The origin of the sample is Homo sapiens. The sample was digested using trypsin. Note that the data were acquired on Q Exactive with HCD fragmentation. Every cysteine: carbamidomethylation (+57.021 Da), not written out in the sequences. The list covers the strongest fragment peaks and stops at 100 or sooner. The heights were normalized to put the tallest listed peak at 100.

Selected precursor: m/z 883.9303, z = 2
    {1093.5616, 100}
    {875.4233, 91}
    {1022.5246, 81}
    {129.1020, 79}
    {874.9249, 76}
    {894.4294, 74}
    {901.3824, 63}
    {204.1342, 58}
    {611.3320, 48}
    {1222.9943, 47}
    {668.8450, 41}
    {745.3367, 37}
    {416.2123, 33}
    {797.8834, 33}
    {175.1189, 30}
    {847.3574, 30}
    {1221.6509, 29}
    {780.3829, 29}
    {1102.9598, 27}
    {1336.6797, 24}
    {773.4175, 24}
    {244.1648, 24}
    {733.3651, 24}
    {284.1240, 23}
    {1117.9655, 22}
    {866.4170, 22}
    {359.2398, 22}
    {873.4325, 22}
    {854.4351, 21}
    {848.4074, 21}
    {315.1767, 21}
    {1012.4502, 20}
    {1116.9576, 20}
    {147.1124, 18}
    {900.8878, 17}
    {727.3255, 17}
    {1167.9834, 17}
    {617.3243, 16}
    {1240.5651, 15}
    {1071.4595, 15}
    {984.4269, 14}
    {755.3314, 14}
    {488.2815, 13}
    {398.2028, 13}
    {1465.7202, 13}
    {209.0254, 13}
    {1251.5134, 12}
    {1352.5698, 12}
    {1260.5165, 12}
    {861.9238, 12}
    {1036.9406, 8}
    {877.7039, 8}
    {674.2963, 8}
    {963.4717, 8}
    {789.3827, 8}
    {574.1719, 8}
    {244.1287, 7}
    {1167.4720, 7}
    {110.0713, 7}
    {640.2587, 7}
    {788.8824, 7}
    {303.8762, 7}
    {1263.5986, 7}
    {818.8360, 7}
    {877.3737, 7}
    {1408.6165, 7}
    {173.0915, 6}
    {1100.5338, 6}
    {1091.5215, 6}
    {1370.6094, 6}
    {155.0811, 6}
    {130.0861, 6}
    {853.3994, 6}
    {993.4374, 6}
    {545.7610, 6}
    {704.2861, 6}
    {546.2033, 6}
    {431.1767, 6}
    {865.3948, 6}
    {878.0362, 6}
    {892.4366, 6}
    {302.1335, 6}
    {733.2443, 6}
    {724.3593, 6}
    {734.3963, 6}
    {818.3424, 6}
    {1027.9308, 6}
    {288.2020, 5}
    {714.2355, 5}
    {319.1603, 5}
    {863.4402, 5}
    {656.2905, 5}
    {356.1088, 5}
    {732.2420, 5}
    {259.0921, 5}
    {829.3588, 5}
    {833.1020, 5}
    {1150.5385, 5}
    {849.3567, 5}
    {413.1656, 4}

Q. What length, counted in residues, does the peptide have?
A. It has 15 residues.

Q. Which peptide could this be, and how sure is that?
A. ATEEDKAKNYEEALR
How sure: near certain, 99%
Other contenders: none

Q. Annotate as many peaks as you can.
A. [(1093.56, "y9"), (875.42, "parent-NH3++"), (1022.52, "y8"), (874.92, "parent-H2O++"), (894.43, "y7"), (611.33, "y10++"), (668.85, "y11++"), (745.34, "b7"), (797.88, "y13++"), (175.12, "y1"), (1221.65, "y10"), (780.38, "y6"), (1336.68, "y11"), (733.37, "y12++"), (284.12, "b3-H2O"), (359.24, "y3"), (873.43, "b8"), (848.41, "y14++"), (727.33, "b7-H2O"), (617.32, "y5"), (488.28, "y4"), (1465.72, "y12"), (674.30, "b6"), (789.38, "y13-H2O++ M+1"), (244.13, "int. DK"), (788.88, "y13-H2O++"), (1408.62, "b12"), (173.09, "b2"), (155.08, "b2-H2O"), (546.20, "b5"), (431.18, "b4"), (302.13, "b3"), (724.36, "y12-H2O++"), (288.20, "y2"), (656.29, "b6-H2O"), (259.09, "int. EE"), (1150.54, "b10"), (413.17, "b4-H2O")]

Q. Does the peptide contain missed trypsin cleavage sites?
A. Cleavage did not occur after K6 and K8; the total is 2.

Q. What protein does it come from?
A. Vacuolar protein sorting-associated protein 4A (VPS4A, Q9UN37), residues 16 to 30.

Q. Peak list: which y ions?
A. y1, y2, y3, y4, y5, y6, y7, y8, y9, y10, y11, y12, y13 and y14.